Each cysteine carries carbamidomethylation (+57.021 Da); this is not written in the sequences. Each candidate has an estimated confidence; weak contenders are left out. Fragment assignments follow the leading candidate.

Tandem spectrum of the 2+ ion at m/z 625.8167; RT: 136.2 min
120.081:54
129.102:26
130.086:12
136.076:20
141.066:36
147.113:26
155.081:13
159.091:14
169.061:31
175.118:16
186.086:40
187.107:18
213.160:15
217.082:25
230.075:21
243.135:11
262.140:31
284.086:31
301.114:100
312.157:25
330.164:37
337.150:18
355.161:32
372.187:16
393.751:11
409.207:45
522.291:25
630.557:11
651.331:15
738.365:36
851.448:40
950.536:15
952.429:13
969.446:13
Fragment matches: b3 = 301.114, Imm-F = 120.081, y3 = 409.207, y7 = 851.448, b2 = 186.086, int. LSE = 330.164, y6 = 738.365, y2 = 262.140, b2-NH3 = 169.061, b3-NH3 = 284.086, y1 = 147.113, y1-H2O = 129.102, int. LSE-H2O = 312.157, int. SE = 217.082, y4 = 522.291, int. ND = 230.075, y5 = 651.331, int. VL = 213.160, y1-NH3 = 130.086, int. EL = 243.135
Peptide: ANDVLSELFDK
Conf.: 0.99
PTMs: none | Elemental formula: C55H87N13O20 | Precursor mass error: -0.1 ppm | Explained intensity: 73% | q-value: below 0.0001 | Source protein: Phosphoribosylaminoimidazole-succinocarboxamide synthase (purC, B4EY76) | Protein's organism: Proteus mirabilis | Precursor neutral mass: 1249.619 Da | Order taken from the database: A1-N2

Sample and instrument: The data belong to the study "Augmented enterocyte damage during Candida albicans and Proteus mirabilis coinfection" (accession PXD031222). The study's record names Candida albicans and Proteus mirabilis HI4320. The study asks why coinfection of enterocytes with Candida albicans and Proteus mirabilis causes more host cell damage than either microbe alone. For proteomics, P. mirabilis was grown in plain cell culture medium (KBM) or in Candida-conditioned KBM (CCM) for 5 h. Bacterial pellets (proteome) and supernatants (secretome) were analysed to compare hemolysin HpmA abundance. Sample details: strain: HI4320; medium: KBM cell culture medium; treatment: none (unconditioned medium); time: 5 h. Cleavage enzyme: trypsin. Instrument: Q Exactive HF.